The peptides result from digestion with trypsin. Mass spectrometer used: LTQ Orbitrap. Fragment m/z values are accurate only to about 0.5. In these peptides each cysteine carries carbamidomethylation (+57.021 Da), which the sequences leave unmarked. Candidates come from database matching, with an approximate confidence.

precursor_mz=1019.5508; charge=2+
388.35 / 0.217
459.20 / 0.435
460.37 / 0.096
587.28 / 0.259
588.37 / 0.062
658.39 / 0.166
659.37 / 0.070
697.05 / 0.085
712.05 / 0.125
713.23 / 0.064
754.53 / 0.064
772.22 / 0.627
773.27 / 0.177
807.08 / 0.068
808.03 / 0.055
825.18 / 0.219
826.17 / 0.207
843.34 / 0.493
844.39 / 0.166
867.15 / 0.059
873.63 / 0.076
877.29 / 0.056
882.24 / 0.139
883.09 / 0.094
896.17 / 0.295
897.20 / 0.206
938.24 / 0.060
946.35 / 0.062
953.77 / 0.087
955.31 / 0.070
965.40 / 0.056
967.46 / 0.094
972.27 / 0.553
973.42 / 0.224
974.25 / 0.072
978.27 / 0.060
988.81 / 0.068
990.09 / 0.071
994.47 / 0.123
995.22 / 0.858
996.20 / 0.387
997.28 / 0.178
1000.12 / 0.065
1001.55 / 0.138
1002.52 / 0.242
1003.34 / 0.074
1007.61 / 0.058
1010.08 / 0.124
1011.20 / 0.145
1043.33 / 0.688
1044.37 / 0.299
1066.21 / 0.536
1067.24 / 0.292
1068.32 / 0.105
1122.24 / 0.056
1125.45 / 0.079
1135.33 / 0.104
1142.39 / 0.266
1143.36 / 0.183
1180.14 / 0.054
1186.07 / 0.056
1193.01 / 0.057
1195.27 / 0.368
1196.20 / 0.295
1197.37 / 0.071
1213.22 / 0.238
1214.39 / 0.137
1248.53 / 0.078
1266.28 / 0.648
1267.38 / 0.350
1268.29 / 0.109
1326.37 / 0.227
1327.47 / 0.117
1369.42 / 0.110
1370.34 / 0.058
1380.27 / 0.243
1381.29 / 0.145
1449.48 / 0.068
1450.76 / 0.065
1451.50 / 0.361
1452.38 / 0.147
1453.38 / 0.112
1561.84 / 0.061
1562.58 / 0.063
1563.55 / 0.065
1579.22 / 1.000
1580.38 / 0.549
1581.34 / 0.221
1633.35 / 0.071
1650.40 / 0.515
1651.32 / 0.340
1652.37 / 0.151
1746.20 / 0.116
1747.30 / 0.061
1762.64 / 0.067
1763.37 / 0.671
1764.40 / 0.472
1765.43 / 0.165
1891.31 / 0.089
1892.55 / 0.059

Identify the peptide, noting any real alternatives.
AQGEAAAILAVAEANAQAIQK (confidence 99%)

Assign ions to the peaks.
[(995.22, "b11"), (1043.33, "y10"), (1266.28, "b14"), (772.22, "y7"), (972.27, "y9"), (1066.21, "b12"), (1650.40, "b18"), (843.34, "y8"), (459.20, "y4"), (996.20, "b11+i"), (1195.27, "b13"), (1451.50, "b16"), (1267.38, "b14+i"), (1651.32, "b18+i"), (1044.37, "y10+i"), (896.17, "b10"), (1196.20, "b13+i"), (1067.24, "b12+i"), (1142.39, "y11"), (587.28, "y5"), (1380.27, "b15"), (1213.22, "y12"), (1326.37, "y13"), (973.42, "y9+i"), (825.18, "b9"), (897.20, "b10+i"), (1143.36, "y11+i"), (773.27, "y7+i"), (844.39, "y8+i"), (658.39, "y6"), (1452.38, "b16+i"), (1381.29, "b15+i"), (1214.39, "y12+i"), (712.05, "b8"), (1327.47, "y13+i"), (460.37, "y4+i"), (1125.45, "y11-NH3"), (1248.53, "b14-H2O"), (659.37, "y6+i"), (955.31, "y9-NH3"), (807.08, "b9-H2O"), (713.23, "b8+i"), (1562.58, "b17-NH3"), (588.37, "y5+i"), (978.27, "b11-NH3")]

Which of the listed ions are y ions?
y4, y5, y6, y7, y8, y9, y10, y11, y12 and y13.

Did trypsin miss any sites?
Zero missed sites.

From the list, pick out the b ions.
b8, b9, b10, b11, b12, b13, b14, b15, b16 and b18.

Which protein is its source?
Protein QmcA (qmcA, A0ABN9I2W1, Ralstonia pickettii), residues 225 to 245; the same sequence is also encoded elsewhere (other genes: 2).